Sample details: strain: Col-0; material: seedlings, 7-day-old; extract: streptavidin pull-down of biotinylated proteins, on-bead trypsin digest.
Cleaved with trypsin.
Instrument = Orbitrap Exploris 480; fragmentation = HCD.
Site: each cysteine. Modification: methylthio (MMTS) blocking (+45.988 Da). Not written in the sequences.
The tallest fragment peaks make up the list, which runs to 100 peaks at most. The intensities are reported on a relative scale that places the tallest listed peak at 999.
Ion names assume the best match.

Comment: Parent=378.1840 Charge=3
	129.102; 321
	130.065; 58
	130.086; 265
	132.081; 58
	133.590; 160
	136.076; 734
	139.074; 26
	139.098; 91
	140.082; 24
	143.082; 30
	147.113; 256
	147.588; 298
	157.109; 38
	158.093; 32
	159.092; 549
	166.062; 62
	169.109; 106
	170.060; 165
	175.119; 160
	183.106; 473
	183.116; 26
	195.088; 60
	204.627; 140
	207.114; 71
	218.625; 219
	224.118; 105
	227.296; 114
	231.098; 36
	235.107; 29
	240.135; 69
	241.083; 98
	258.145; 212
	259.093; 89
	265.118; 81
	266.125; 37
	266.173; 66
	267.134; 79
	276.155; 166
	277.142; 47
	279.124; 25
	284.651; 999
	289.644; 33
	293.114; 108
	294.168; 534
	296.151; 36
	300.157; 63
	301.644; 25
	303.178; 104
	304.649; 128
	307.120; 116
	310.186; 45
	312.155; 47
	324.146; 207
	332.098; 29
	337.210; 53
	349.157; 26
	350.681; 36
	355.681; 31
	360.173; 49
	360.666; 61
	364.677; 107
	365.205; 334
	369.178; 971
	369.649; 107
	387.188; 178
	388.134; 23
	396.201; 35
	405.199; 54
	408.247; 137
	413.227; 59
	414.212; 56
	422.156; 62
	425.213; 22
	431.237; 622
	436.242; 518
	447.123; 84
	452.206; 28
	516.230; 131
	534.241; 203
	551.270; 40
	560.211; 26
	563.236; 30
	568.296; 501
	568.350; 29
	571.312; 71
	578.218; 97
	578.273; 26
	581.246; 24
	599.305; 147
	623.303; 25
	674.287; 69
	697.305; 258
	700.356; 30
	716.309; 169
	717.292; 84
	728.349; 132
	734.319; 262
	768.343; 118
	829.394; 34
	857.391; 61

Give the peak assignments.
y1 147.113 | y2 276.155 | y3 405.199 | y4 534.241 | y5 697.305 | y5++ 349.157 | y6 768.343 | b2 294.168 | b2++ 147.588 | b3 365.205 | b3++ 183.106 | b4 436.242 | b4++ 218.625 | b5 599.305 | b5++ 300.157 | b6 728.349 | b6++ 364.677 | b7 857.391 | y1-H2O 129.102 | y1-NH3 130.086 | y2-H2O 258.145 | y3-H2O 387.188 | y4-H2O 516.230 | b2-NH3 277.142 | b2-NH3++ 139.074 | a2 266.173 | a3 337.210 | a4 408.247 | a5 571.312 | a6 700.356 | a7 829.394 | internal-EEE 388.134 | internal-YEE 422.156 | imm Y 136.076

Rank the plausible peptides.
RHAAYEEEK - firm

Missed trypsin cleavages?
The number of missed sites is 1: after R1.

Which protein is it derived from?
(thale cress) hypothetical protein (AT9943_LOCUS11677, A0A7G2EPF5), residues 347 to 355; the same sequence is also encoded elsewhere (other genes: 3).